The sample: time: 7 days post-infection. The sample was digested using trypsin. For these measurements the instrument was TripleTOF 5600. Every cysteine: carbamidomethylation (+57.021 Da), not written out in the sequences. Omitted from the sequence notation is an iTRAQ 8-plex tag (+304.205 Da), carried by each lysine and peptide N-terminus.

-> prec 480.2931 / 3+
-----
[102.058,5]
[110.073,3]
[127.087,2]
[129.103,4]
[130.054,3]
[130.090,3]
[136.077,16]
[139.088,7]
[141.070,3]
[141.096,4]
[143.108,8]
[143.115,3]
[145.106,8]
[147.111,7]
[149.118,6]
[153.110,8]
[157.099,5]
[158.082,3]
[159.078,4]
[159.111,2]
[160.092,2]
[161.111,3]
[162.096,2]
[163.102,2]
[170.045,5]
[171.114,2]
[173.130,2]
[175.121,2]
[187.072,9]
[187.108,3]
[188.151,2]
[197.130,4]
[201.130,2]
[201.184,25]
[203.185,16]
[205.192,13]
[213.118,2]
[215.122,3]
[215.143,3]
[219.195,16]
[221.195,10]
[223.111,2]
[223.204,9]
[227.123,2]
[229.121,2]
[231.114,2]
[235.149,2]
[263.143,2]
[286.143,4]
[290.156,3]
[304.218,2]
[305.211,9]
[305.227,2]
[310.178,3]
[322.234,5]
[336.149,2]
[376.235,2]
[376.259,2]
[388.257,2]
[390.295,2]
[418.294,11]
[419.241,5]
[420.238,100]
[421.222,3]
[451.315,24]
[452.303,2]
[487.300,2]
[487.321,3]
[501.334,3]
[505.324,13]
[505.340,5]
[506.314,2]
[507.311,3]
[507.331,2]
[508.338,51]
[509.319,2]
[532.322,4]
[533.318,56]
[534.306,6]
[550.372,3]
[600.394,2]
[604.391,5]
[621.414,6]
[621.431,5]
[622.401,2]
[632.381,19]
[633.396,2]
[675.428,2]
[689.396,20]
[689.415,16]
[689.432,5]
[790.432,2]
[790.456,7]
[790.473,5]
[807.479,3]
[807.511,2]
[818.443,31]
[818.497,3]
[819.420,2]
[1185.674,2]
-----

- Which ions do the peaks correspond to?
  y1 at 451.315, y2 at 508.338, y3 at 621.431, y5 at 807.479, b1 at 420.238, b2 at 533.318, b3 at 632.381, b4 at 689.415, b5 at 818.443, y5-NH3 at 790.456, a2 at 505.324, a3 at 604.391, int GE at 187.072, whole tag at 305.211

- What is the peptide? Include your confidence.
  DLVGELGK
How sure: firm

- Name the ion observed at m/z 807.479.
  m/z 807.479 is y5: the last 5 residues (GELGK), charge 1+.

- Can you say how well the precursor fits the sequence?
  Calc. m/z 480.2957, error -5.4 ppm.